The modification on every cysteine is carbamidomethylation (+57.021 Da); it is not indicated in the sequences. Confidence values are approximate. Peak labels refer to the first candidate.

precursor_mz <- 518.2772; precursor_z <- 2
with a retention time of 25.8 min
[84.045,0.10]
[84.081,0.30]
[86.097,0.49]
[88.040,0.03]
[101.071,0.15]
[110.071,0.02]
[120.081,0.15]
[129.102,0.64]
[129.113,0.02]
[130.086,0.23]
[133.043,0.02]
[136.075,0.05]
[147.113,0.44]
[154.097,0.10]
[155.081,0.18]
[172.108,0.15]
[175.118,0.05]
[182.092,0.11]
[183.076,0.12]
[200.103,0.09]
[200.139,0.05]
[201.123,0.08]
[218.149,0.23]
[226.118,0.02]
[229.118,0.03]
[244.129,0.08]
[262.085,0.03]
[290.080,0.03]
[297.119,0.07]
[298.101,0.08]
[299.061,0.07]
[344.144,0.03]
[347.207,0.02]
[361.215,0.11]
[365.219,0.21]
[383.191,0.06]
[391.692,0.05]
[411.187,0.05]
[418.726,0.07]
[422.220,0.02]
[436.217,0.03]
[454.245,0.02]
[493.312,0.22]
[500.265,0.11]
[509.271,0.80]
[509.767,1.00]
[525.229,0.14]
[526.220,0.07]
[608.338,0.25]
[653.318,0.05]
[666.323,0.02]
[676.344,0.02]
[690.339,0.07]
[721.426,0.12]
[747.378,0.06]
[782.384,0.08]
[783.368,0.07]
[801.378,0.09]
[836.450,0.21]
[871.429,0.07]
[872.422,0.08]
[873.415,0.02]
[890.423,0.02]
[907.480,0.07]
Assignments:
- y1 +K, 147.113
- y2 +A, 218.149
- y3 +F, 365.219
- y4 +K, 493.312
- y5 +D, 608.338
- y6 +L, 721.426
- y6^2+, 361.215
- y7 +D, 836.450
- y7^2+, 418.726
- y8 +A, 907.480
- y8^2+, 454.245
- b2 +QA, 200.103
- y1-H2O, 129.102
- y1-NH3, 130.086
- y2-H2O, 200.139
- y2-NH3, 201.123
- y3-H2O, 347.207
- b2-H2O, 182.092
- b2-NH3, 183.076
- b3-H2O, 297.119
- b3-NH3, 298.101
- b4-NH3, 411.187
- b5-H2O, 525.229
- b6-H2O, 653.318
- b7-NH3, 801.378
- b8-H2O, 871.429
- b8-NH3, 872.422
- b8-H2O^2+, 436.217
- a1, 101.071
- a2, 172.108
- precursor-H2O^2+, 509.271
- precursor-NH3^2+, 509.767
- int. DL, 229.118
- int. DK, 244.129
- int. DLD, 344.144
- imm. Q-NH3, 84.045
- imm. K-NH3, 84.081
- imm. L/I, 86.097
- imm. D, 88.040
- imm. F, 120.081
Potential peptides:
1) QADLDKFAK (confidence 0.99)
Elemental formula: C46H74N12O15
Protein: Apolipophorins (100120378, A0A7M7G5E8)
Protein positions: 722-730
Protein's organism: Nasonia vitripennis
Observed mass: 1034.540 Da
Order not shown by the fragments: none

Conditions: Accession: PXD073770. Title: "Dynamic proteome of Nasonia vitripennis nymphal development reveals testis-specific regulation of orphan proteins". The sample analysed here came from Nasonia vitripennis. For digestion, trypsin was used. Acquired on Q Exactive HF.